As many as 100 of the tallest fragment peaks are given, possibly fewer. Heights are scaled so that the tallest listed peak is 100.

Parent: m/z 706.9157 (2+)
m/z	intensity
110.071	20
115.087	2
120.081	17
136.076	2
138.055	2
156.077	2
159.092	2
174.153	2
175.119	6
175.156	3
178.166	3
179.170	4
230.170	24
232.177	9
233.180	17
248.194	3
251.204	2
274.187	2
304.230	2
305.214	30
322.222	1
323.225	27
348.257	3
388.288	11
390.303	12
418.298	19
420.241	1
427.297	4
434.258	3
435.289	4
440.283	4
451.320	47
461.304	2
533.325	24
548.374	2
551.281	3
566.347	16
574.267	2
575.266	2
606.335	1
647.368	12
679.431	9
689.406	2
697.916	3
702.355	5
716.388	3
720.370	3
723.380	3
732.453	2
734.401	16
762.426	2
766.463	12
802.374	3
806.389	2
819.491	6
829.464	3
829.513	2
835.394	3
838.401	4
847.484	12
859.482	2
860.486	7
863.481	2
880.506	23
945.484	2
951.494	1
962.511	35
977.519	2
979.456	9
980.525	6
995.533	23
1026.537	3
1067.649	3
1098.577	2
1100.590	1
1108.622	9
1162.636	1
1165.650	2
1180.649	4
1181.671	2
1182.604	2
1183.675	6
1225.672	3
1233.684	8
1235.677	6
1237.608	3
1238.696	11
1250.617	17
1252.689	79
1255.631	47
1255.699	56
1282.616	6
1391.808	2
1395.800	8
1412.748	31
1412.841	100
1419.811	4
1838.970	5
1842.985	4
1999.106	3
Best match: [TMTpro]-IDNSLDK[TMTpro] - low, 50%; else [TMTpro]-LDNSIDK[TMTpro] - low, 50%
Mass alone cannot separate the I and L versions.
Neutral mass: 1411.817 Da
Peak identities (best match): y_1 451.320, y_2 566.347, y_3 679.431, y_4 766.463, y_5 880.506, y_6 995.533, b_1 418.298, b_2 533.325, b_3 647.368, b_4 734.401, b_5 847.484, b_6 962.511, y_5-NH3 863.481, y_6-H2O 977.519, b_4-H2O 716.388, b_6-NH3 945.484, a_1 390.303, a_5 819.491, prec-H2O^2 697.916, whole tag 305.214

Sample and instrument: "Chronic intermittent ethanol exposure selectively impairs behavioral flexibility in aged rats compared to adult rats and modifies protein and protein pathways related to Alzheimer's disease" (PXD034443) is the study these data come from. Sampled organism(s): Rattus norvegicus. Recorded for this sample: material: hippocampus; time: aged (70 weeks old at start); tmt mix: ethanol gavage and water gavage rats; fraction: 24. The enzyme used for digestion was trypsin. Note that the instrument was Q Exactive HF.